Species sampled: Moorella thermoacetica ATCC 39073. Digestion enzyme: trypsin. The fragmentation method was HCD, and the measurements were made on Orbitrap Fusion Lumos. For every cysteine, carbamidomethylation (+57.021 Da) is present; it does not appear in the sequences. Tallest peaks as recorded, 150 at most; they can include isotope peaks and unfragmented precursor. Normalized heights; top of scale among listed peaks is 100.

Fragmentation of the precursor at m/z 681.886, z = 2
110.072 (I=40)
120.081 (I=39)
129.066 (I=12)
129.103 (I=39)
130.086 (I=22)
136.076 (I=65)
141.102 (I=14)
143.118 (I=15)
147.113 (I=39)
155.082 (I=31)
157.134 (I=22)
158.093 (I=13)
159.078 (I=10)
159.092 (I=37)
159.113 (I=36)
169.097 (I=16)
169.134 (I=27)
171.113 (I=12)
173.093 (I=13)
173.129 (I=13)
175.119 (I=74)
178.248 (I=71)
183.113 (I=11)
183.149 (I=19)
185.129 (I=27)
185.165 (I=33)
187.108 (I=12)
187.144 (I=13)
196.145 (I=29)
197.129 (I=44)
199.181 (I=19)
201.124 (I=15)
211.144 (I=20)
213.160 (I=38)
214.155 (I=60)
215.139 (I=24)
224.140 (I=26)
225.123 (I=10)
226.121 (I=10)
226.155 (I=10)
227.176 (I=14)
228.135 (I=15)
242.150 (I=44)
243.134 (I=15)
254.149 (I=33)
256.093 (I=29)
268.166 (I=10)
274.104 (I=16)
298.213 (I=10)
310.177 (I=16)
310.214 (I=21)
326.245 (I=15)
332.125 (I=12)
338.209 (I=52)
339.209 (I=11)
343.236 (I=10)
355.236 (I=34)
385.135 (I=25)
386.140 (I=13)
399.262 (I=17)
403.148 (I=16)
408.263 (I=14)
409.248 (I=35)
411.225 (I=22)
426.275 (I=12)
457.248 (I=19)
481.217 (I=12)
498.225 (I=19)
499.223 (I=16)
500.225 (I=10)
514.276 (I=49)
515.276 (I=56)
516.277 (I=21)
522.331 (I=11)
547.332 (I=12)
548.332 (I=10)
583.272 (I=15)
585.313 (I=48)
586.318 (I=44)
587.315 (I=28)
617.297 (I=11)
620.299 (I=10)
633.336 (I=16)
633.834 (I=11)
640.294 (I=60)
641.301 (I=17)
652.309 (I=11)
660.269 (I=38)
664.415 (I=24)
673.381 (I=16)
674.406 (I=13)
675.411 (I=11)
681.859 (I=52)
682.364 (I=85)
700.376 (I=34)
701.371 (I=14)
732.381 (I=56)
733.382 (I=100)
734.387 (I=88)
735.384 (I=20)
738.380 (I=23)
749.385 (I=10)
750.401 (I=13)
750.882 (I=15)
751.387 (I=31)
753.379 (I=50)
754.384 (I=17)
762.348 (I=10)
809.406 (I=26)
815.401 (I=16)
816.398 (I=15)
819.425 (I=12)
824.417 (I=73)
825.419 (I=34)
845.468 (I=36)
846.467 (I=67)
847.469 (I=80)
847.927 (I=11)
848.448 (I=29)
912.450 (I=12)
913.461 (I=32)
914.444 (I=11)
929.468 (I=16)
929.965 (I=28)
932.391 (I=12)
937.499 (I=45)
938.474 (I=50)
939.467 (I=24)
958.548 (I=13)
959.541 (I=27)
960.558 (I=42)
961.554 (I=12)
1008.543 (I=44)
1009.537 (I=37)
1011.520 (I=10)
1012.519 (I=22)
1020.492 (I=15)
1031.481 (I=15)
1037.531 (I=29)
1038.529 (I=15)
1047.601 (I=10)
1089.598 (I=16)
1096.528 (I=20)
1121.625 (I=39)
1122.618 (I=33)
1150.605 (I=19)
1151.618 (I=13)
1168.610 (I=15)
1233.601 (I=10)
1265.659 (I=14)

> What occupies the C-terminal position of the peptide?
R = arginine.

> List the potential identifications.
VLLVEAGYTLER
Est. probability: 0.99

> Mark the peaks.
175.119	y1
738.380	y6
809.406	y7
1037.531	y9
1150.605	y10
213.160	b2
326.245	b3
845.468	b8
158.093	y1-NH3
1020.492	y9-NH3
185.165	a2
673.381	precursor-NH3++
136.076	Y immonium
1038.529	y9 iso1
1151.618	y10 iso1

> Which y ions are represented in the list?
y1, y6, y7, y9 and y10.